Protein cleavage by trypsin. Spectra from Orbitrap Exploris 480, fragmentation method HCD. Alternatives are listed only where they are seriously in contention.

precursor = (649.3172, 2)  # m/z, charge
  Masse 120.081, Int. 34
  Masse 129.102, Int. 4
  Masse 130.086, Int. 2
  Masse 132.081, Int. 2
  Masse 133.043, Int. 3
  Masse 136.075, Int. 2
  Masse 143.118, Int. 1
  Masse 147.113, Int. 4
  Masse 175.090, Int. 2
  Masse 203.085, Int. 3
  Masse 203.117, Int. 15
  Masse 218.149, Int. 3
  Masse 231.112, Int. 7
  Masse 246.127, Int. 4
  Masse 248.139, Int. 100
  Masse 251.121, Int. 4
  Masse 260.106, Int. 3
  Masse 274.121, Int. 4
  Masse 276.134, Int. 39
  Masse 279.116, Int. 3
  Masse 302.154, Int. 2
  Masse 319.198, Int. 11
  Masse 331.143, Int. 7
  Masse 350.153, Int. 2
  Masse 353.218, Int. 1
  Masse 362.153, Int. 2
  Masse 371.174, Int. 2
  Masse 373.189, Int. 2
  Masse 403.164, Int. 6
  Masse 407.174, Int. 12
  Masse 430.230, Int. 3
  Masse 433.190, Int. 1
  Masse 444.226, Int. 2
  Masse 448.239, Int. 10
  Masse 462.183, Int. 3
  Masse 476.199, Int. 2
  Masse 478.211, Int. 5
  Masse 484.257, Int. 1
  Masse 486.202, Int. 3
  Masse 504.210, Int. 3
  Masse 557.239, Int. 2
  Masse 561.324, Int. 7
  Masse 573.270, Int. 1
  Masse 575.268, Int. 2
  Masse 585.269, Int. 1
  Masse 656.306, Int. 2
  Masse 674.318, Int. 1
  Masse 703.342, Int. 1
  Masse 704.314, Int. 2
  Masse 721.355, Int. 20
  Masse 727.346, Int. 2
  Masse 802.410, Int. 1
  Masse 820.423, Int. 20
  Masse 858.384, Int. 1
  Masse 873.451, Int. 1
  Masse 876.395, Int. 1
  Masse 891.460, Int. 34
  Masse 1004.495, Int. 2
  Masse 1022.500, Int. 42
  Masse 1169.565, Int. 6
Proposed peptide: (cam)-AFMAVC(cam)IETAK
Probability: 0.80
Neutral mass: 1296.620 Da
Assignments: F immonium at 120.081 | y1-H2O at 129.102 | y1-NH3 at 130.086 | C(cam) immonium at 133.043 | y1 at 147.113 | MA-CO internal at 175.090 | MA internal at 203.085 | y2 at 218.149 | C(cam)I-CO internal at 246.127 | a2 at 248.139 | FM-CO internal at 251.121 | VC(cam) internal at 260.106 | C(cam)I internal at 274.121 | b2 at 276.134 | FM internal at 279.116 | MAV internal at 302.154 | y3 at 319.198 | AVC(cam) internal at 331.143 | FMA internal at 350.153 | VC(cam)I internal at 373.189 | C(cam)IE internal at 403.164 | b3 at 407.174 | y4-H2O at 430.230 | AVC(cam)I internal at 444.226 | y4 at 448.239 | MAVC(cam) internal at 462.183 | b4 at 478.211 | C(cam)IET internal at 504.210 | y5 at 561.324 | y6-H2O at 703.342 | y6 at 721.355 | y7-H2O at 802.410 | y7 at 820.423 | y8-H2O at 873.451 | y8 at 891.460 | y9-H2O at 1004.495 | y9 at 1022.500 | y10 at 1169.565